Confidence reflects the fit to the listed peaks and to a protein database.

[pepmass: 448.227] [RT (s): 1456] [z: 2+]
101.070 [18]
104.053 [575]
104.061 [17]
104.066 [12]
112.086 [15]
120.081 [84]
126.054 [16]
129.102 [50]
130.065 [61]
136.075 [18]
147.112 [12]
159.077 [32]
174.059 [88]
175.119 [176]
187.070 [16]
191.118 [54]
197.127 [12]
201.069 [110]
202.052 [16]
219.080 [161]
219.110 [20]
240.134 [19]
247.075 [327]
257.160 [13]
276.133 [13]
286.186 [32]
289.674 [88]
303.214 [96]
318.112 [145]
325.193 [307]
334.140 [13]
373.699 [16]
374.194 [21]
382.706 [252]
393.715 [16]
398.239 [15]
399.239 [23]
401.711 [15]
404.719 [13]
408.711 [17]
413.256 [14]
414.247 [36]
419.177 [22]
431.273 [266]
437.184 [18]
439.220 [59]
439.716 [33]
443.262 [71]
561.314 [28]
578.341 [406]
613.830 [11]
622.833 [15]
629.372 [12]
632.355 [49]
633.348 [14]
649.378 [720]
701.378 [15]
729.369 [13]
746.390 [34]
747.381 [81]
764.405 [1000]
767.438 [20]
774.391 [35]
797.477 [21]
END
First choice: MDAFQKR
ID confidence: very high
Alternative assignments: none found
Calculated monoisotopic mass: 894.4382 Da
Share of listed intensity explained: 85%
Source protein: Uncharacterized protein (Amuc_1473, B2UL22)
Protein positions: 252-258
Species: Akkermansia muciniphila
Measured neutral mass: 894.439 Da
Residues whose order the peaks leave open: none
Fragment matches: {"101.070": "imm. Q", "104.053": "imm. M", "112.086": "imm. R-NH3", "120.081": "imm. F", "159.077": "internal DA-CO", "175.119": "y_1", "187.070": "internal DA", "219.080": "a_2", "247.075": "b_2", "257.160": "internal QK", "276.133": "internal FQ", "286.186": "y_2-NH3", "289.674": "y_4²⁺", "303.214": "y_2", "318.112": "b_3", "325.193": "y_5²⁺", "334.140": "internal DAF", "373.699": "y_6-H2O²⁺", "374.194": "y_6-NH3²⁺", "382.706": "y_6²⁺", "414.247": "y_3-NH3", "431.273": "y_3", "439.220": "p-H2O²⁺", "439.716": "p-NH3²⁺", "561.314": "y_4-NH3", "578.341": "y_4", "632.355": "y_5-NH3", "649.378": "y_5", "746.390": "y_6-H2O", "747.381": "y_6-NH3", "764.405": "y_6"}

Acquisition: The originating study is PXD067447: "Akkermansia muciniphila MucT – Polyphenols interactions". Sample species: Akkermansia muciniphila ATCC BAA-835. Experimental condition: strain: MucT (ATCC BAA-835); material: cells; medium: basal medium; treatment: vehicle control; time: 21 h. Digestion protease: trypsin. The fragmentation method was HCD, and the measurements were made on Orbitrap Exploris 480.